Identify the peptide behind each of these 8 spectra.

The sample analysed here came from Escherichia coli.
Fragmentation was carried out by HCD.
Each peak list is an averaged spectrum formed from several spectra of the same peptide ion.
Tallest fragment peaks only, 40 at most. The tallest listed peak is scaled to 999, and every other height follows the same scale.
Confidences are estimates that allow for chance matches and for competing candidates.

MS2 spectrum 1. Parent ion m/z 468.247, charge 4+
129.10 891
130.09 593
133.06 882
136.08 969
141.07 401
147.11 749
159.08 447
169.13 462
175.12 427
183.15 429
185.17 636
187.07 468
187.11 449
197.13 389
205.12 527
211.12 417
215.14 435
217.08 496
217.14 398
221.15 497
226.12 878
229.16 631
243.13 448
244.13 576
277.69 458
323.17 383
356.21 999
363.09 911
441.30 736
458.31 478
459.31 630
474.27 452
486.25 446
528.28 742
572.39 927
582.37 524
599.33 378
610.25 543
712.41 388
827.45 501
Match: ARQLLTDNMDILHAMK 90%
Modified residues: none; Theoretical neutral mass: 1868.9601 Da; Stretches of unproven order: A1-Q3, T6-M9, H13-M15
Ion assignments:
129.10 891 y1-H2O
130.09 593 y1-NH3
133.06 882 ?
136.08 969 ?
141.07 401 ?
147.11 749 y1
159.08 447 ?
169.13 462 ?
175.12 427 ?
183.15 429 ?
185.17 636 ?
187.07 468 ?
187.11 449 ?
197.13 389 ?
205.12 527 ?
211.12 417 b2-NH3
215.14 435 ?
217.08 496 ?
217.14 398 ?
221.15 497 ?
226.12 878 ?
229.16 631 ?
243.13 448 ?
244.13 576 ?
277.69 458 ?
323.17 383 ?
356.21 999 b3
363.09 911 ?
441.30 736 ?
458.31 478 ?
459.31 630 ?
474.27 452 ?
486.25 446 y4
528.28 742 ?
572.39 927 ?
582.37 524 b5
599.33 378 y5
610.25 543 ?
712.41 388 y6
827.45 501 y7

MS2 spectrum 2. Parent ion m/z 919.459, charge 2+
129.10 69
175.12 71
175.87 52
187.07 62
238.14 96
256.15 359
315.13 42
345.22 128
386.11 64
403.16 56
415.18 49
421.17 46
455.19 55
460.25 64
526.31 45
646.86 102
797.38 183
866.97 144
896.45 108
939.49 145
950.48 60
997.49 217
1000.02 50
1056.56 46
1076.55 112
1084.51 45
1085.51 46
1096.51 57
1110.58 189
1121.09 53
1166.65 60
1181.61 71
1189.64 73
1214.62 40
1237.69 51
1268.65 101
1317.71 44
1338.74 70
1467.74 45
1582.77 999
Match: C[+39.9949]QN[+0.9840]ITAGTNTTLYLKR 90%
Modified residues: cyclised carbamidomethylation on C1 and deamidation on N3; Theoretical neutral mass: 1836.9040 Da; Stretches of unproven order: C1-I4, G7-K15
Ion assignments:
129.10 69 ?
175.12 71 y1
175.87 52 ?
187.07 62 ?
238.14 96 ?
256.15 359 ?
315.13 42 ?
345.22 128 ?
386.11 64 ?
403.16 56 ?
415.18 49 ?
421.17 46 ?
455.19 55 ?
460.25 64 ?
526.31 45 ?
646.86 102 ?
797.38 183 ?
866.97 144 ?
896.45 108 ?
939.49 145 ?
950.48 60 ?
997.49 217 ?
1000.02 50 ?
1056.56 46 ?
1076.55 112 ?
1084.51 45 ?
1085.51 46 ?
1096.51 57 ?
1110.58 189 ?
1121.09 53 ?
1166.65 60 y10
1181.61 71 ?
1189.64 73 ?
1214.62 40 ?
1237.69 51 y11
1268.65 101 ?
1317.71 44 ?
1338.74 70 y12
1467.74 45 ?
1582.77 999 ?

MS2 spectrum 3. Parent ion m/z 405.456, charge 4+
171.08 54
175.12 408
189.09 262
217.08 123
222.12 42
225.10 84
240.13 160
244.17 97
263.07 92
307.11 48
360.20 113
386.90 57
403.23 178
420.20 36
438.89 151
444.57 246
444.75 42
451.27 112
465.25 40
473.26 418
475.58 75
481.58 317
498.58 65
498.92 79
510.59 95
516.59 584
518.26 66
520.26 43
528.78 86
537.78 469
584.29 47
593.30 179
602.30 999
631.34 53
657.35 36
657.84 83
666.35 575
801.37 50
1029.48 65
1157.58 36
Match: ASEKEEGTRLDLDR 99%
Modified residues: none; Theoretical neutral mass: 1617.7958 Da; Stretches of unproven order: S2-E3, T8-R9, L12-D13
Ion assignments:
171.08 54 ?
175.12 408 y1
189.09 262 internal-SE-CO
217.08 123 internal-SE
222.12 42 ?
225.10 84 ?
240.13 160 ?
244.17 97 ?
263.07 92 ?
307.11 48 ?
360.20 113 ?
386.90 57 ?
403.23 178 y3
420.20 36 ?
438.89 151 ?
444.57 246 y11³⁺
444.75 42 y7²⁺
451.27 112 ?
465.25 40 ?
473.26 418 y8²⁺
475.58 75 ?
481.58 317 ?
498.58 65 ?
498.92 79 ?
510.59 95 ?
516.59 584 y13³⁺
518.26 66 y4
520.26 43 ?
528.78 86 y9-H2O²⁺
537.78 469 y9²⁺
584.29 47 ?
593.30 179 y10-H2O²⁺
602.30 999 y10²⁺
631.34 53 y5
657.35 36 y11-H2O²⁺
657.84 83 y11-NH3²⁺
666.35 575 y11²⁺
801.37 50 ?
1029.48 65 ?
1157.58 36 ?

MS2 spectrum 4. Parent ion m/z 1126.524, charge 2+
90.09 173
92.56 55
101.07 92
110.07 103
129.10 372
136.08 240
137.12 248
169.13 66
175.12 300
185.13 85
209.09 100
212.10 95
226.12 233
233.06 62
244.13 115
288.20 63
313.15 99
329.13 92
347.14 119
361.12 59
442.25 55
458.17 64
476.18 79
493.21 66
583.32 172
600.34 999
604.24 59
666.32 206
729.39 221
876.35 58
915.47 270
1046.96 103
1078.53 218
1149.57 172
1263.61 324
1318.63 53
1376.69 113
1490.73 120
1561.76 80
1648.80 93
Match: DKCEQSANINAYWEPNTLR 99%
Modified residues: none; Theoretical neutral mass: 2251.0328 Da; Stretches of unproven order: D1-K2, P15-T17
Ion assignments:
90.09 173 ?
92.56 55 ?
101.07 92 imm(Q)
110.07 103 ?
129.10 372 ?
136.08 240 imm(Y)
137.12 248 ?
169.13 66 ?
175.12 300 y1
185.13 85 ?
209.09 100 ?
212.10 95 internal-PN
226.12 233 b2-H2O
233.06 62 internal-CE
244.13 115 b2
288.20 63 y2
313.15 99 internal-PNT
329.13 92 b3-H2O
347.14 119 b3
361.12 59 internal-CEQ
442.25 55 ?
458.17 64 b4-H2O
476.18 79 b4
493.21 66 ?
583.32 172 y5-NH3
600.34 999 y5
604.24 59 b5
666.32 206 ?
729.39 221 y6
876.35 58 b8
915.47 270 y7
1046.96 103 ?
1078.53 218 y8
1149.57 172 y9
1263.61 324 y10
1318.63 53 ?
1376.69 113 y11
1490.73 120 y12
1561.76 80 y13
1648.80 93 y14

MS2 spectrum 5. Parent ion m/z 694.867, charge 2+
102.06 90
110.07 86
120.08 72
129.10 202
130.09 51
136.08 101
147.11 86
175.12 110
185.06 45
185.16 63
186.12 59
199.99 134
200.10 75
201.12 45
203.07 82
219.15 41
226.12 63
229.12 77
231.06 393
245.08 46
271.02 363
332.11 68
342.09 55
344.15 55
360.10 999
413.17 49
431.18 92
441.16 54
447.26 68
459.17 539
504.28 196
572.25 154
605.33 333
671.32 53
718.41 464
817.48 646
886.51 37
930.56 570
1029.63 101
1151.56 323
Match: DDEVIVLTGKDKG 99%
Modified residues: none; Theoretical neutral mass: 1387.7195 Da; Stretches of unproven order: K10-G13
Ion assignments:
102.06 90 imm(E)
110.07 86 ?
120.08 72 ?
129.10 202 ?
130.09 51 ?
136.08 101 ?
147.11 86 ?
175.12 110 ?
185.06 45 ?
185.16 63 ?
186.12 59 y2-H2O
199.99 134 ?
200.10 75 ?
201.12 45 internal-EV-CO
203.07 82 a2
219.15 41 ?
226.12 63 ?
229.12 77 internal-EV
231.06 393 b2
245.08 46 internal-DE
271.02 363 ?
332.11 68 a3
342.09 55 b3-H2O
344.15 55 internal-DEV
360.10 999 b3
413.17 49 ?
431.18 92 a4
441.16 54 b4-H2O
447.26 68 y4
459.17 539 b4
504.28 196 y5
572.25 154 b5
605.33 333 y6
671.32 53 b6
718.41 464 y7
817.48 646 y8
886.51 37 ?
930.56 570 y9
1029.63 101 y10
1151.56 323 ?

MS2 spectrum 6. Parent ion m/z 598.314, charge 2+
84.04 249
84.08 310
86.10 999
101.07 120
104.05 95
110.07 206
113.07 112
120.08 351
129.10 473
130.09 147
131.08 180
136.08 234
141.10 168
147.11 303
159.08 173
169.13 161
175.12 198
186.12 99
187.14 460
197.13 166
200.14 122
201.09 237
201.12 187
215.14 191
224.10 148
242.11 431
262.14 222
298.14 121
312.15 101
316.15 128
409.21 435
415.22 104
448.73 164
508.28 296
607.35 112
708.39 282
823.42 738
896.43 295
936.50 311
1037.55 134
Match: ASTLDTVVFDK 99%
Modified residues: none; Theoretical neutral mass: 1194.6132 Da; Stretches of unproven order: A1-S2
Ion assignments:
84.04 249 ?
84.08 310 imm(K-NH3)
86.10 999 imm(L/I)
101.07 120 ?
104.05 95 ?
110.07 206 ?
113.07 112 ?
120.08 351 imm(F)
129.10 473 y1-H2O
130.09 147 y1-NH3
131.08 180 a2
136.08 234 ?
141.10 168 ?
147.11 303 y1
159.08 173 b2
169.13 161 ?
175.12 198 ?
186.12 99 ?
187.14 460 internal-TL-CO
197.13 166 internal-TL-H2O
200.14 122 ?
201.09 237 ?
201.12 187 internal-TV
215.14 191 internal-TL
224.10 148 ?
242.11 431 b3-H2O
262.14 222 y2
298.14 121 internal-DTV-H2O
312.15 101 ?
316.15 128 internal-DTV
409.21 435 y3
415.22 104 internal-DTVV
448.73 164 ?
508.28 296 y4
607.35 112 y5
708.39 282 y6
823.42 738 y7
896.43 295 ?
936.50 311 y8
1037.55 134 y9

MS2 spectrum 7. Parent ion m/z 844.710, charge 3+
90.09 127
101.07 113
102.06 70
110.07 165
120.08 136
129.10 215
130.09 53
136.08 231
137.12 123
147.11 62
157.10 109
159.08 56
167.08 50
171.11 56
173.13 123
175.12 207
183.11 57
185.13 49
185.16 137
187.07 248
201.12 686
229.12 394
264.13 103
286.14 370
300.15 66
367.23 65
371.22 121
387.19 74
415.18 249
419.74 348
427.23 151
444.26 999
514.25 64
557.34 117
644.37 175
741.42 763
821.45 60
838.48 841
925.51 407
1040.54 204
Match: DLGEVSGDSCQASN[+0.9840]QDSPPSIPTAR 98%
Modified residues: deamidation on N14; Theoretical neutral mass: 2531.1082 Da; Stretches of unproven order: D1-L2, S6-Q15, P22-A24
Ion assignments:
90.09 127 ?
101.07 113 imm(Q)
102.06 70 imm(E)
110.07 165 ?
120.08 136 ?
129.10 215 ?
130.09 53 ?
136.08 231 ?
137.12 123 ?
147.11 62 ?
157.10 109 ?
159.08 56 internal-AS
167.08 50 ?
171.11 56 internal-LG
173.13 123 ?
175.12 207 y1
183.11 57 ?
185.13 49 ?
185.16 137 ?
187.07 248 internal-GE
201.12 686 a2
229.12 394 b2
264.13 103 ?
286.14 370 b3
300.15 66 internal-LGE
367.23 65 ?
371.22 121 y7²⁺
387.19 74 a4
415.18 249 b4
419.74 348 y8²⁺
427.23 151 y4-NH3
444.26 999 y4
514.25 64 b5
557.34 117 y5
644.37 175 y6
741.42 763 y7
821.45 60 y8-NH3
838.48 841 y8
925.51 407 y9
1040.54 204 y10

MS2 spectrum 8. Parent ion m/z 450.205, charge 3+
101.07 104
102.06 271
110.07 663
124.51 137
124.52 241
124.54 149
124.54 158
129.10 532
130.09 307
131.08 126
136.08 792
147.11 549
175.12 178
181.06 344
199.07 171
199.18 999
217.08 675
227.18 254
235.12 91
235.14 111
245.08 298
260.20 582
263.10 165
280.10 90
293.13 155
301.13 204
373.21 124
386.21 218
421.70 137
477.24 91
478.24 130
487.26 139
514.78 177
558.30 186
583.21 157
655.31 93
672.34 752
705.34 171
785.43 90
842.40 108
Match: DEVYHENSDLK 99%
Modified residues: none; Theoretical neutral mass: 1347.5943 Da; Stretches of unproven order: D1-E2, V3-Y4, E6-D9
Ion assignments:
101.07 104 ?
102.06 271 imm(E)
110.07 663 imm(H)
124.51 137 ?
124.52 241 ?
124.54 149 ?
124.54 158 ?
129.10 532 y1-H2O
130.09 307 y1-NH3
131.08 126 ?
136.08 792 imm(Y)
147.11 549 y1
175.12 178 ?
181.06 344 ?
199.07 171 ?
199.18 999 ?
217.08 675 a2
227.18 254 ?
235.12 91 ?
235.14 111 ?
245.08 298 b2
260.20 582 y2
263.10 165 ?
280.10 90 ?
293.13 155 ?
301.13 204 internal-YH
373.21 124 ?
386.21 218 ?
421.70 137 y7²⁺
477.24 91 ?
478.24 130 ?
487.26 139 ?
514.78 177 ?
558.30 186 ?
583.21 157 ?
655.31 93 ?
672.34 752 ?
705.34 171 y6
785.43 90 ?
842.40 108 y7